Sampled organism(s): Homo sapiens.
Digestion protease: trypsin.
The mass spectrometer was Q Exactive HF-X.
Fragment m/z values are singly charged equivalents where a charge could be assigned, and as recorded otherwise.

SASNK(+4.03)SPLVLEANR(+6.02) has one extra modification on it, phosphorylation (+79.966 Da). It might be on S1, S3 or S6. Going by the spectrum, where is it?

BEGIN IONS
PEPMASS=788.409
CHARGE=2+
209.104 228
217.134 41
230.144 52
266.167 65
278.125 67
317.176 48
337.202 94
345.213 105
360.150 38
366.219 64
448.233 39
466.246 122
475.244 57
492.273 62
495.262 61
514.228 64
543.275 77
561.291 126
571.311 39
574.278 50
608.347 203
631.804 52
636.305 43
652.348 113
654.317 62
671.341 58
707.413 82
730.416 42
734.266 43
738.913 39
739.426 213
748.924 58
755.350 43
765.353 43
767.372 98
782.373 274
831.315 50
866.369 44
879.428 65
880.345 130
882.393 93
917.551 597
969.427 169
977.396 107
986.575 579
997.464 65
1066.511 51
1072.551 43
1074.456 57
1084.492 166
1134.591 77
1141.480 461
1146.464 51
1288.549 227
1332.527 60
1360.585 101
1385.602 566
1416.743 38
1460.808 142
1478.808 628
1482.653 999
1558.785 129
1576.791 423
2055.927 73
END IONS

The evidence from b4 at 360.150 and b5 at 492.273 fits S6 and not S3. The fragment evidence, b4 at 360.150 and b5 at 492.273, agrees with S6 but not with S1. The modification is placed on S6, which gives SASNK(+4.03)S(+79.97)PLVLEANR(+6.02).

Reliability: 99%
Ions assigned: 366.22: y3, 495.26: y4, 608.35: y5, 707.41: y6, 917.55: y8, 360.15: b4, 492.27: b5, 986.58: y9-98, 475.24: b5-17, 561.29: b6-98, 739.43: p-98(2+)